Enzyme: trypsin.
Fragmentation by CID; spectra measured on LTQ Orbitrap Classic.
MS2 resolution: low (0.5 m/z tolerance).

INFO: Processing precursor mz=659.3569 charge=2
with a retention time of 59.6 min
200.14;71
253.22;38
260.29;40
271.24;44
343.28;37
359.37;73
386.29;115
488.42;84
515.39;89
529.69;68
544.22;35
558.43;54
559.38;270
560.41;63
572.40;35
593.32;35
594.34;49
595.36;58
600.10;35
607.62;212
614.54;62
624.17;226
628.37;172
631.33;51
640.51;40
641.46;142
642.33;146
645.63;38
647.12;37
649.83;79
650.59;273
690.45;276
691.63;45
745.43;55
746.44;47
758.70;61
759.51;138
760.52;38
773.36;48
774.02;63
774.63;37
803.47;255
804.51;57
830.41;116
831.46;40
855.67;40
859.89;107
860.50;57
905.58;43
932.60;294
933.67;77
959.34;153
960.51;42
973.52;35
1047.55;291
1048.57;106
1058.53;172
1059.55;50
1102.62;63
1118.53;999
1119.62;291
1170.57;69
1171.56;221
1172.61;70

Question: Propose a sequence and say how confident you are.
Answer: {"AKADELMAEVLK": 0.99}

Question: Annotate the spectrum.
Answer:
- b2, 200.14
- b3-H2O, 253.22
- y2, 260.29
- b3, 271.24
- y3, 359.37
- b4, 386.29
- y4, 488.42
- b5, 515.39
- y5, 559.38
- y5 iso1, 560.41
- y11²⁺, 624.17
- b6, 628.37
- precursor-H2O²⁺, 650.59
- y6, 690.45
- y6 iso1, 691.63
- b7, 759.51
- b7 iso1, 760.52
- y7, 803.47
- y7 iso1, 804.51
- b8, 830.41
- b8 iso1, 831.46
- y8, 932.60
- y8 iso1, 933.67
- b9, 959.34
- b9 iso1, 960.51
- y9, 1047.55
- y9 iso1, 1048.57
- b10, 1058.53
- b10 iso1, 1059.55
- y10, 1118.53
- y10 iso1, 1119.62
- b11, 1171.56
- b11 iso1, 1172.61

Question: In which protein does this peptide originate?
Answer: Uncharacterized protein (KQP68_13940, A0A412GNC9), residues 35 to 46; the same sequence is also encoded elsewhere (other genes: 1).